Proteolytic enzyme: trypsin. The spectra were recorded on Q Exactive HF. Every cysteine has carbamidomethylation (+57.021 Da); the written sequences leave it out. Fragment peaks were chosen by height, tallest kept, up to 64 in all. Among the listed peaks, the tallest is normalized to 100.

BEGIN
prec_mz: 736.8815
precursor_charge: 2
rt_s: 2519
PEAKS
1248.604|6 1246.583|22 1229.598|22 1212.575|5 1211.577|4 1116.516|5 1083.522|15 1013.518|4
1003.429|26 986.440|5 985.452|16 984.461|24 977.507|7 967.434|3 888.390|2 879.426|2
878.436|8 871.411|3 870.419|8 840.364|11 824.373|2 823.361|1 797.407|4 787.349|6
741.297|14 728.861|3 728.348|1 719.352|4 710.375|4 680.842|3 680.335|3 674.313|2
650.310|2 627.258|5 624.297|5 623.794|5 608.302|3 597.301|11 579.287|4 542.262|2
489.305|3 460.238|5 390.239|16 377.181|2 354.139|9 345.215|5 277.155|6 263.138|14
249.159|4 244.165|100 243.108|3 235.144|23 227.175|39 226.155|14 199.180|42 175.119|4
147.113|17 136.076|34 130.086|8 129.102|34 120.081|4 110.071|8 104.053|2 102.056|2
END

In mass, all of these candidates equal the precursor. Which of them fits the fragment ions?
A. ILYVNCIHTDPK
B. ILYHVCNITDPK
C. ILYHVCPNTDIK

A; ILYVNCIHTDPK.

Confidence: secure
Fragment ions: imm. H 110.07; y1-H2O 129.10; y1-NH3 130.09; imm. Y 136.08; y1 147.11; a2 199.18; y2-H2O 226.16; b2 227.18; internal-YV-CO 235.14; y2 244.17; internal-LY-CO 249.16; internal-YV 263.14; internal-LY 277.16; internal-HTD 354.14; internal-YVN 377.18; b3 390.24; y4 460.24; b4 489.31; y9++ 542.26; y5-H2O 579.29; y5 597.30; y10++ 623.79; y10++ M+1 624.30; y11++ 680.34; y11++ M+1 680.84; y6 710.38; y7 870.42; y8-NH3 967.43; y8 984.46; b8 1013.52; y9 1083.52; b10-H2O 1211.58; b10-NH3 1212.58; b10 1229.60; y10 1246.58